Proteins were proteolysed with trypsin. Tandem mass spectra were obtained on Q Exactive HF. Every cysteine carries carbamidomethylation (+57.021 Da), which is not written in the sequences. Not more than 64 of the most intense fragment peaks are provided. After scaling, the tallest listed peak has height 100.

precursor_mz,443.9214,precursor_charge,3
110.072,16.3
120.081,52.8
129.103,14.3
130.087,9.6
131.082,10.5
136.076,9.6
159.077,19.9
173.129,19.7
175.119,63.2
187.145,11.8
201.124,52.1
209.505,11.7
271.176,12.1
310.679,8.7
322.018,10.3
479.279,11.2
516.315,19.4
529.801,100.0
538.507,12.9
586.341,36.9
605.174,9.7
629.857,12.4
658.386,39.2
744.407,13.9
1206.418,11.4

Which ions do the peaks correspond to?
mz,ion
175.119,y1
516.315,y4
479.279,y8^2
529.801,y9^2
629.857,y11^2
159.077,b2
271.176,y2-NH3
131.082,a2
173.129,internal SL-CO
201.124,internal SL

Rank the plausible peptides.
ASLTGRLDEVLR
Match confidence: very strong, 99%
Other possibilities: none

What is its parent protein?
Signal transducer and activator of transcription 6 (STAT6, P42226), residues 255 to 266.